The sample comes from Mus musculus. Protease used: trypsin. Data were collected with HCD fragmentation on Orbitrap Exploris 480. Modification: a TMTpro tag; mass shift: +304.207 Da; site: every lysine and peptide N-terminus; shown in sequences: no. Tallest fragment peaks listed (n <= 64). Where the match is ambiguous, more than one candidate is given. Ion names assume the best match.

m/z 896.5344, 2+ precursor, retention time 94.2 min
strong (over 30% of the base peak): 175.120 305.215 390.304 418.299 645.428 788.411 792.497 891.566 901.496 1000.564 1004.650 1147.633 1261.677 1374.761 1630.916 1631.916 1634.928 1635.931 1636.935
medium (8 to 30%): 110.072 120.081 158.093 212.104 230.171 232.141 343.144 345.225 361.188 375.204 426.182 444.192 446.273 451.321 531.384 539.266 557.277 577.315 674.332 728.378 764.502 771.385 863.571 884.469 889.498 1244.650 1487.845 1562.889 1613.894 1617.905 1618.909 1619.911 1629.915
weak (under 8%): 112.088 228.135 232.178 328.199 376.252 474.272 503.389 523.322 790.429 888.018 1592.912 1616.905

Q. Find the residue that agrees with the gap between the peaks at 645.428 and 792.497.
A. gap=147.069; residue=phenylalanine (F); residue mass=147.068

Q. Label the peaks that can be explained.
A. 175.120 -> y1, 232.141 -> y2, 345.225 -> y3, 446.273 -> y4, 577.315 -> y5, 788.411 -> y7, 901.496 -> y8, 1000.564 -> y9, 1147.633 -> y10, 1261.677 -> y11, 1374.761 -> y12, 418.299 -> b1, 531.384 -> b2, 645.428 -> b3, 792.497 -> b4, 891.566 -> b5, 1004.650 -> b6, 158.093 -> y1-NH3, 328.199 -> y3-NH3, 674.332 -> y6-NH3, 771.385 -> y7-NH3, 884.469 -> y8-NH3, 1244.650 -> y11-NH3, 390.304 -> a1, 503.389 -> a2, 764.502 -> a4, 863.571 -> a5, 888.018 -> prec-NH3 2+, 212.104 -> int. PN, 228.135 -> int. LN, 343.144 -> int. PNM, 361.188 -> int. NFV, 375.204 -> int. LNF, 444.192 -> int. PNMT, 474.272 -> int. LNFV, 557.277 -> int. PNMTL, 112.088 -> immonium R-NH3, 120.081 -> immonium F, 305.215 -> cleaved tag

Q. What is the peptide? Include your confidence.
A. LLNFVLPNMTLGR (prob. 0.99)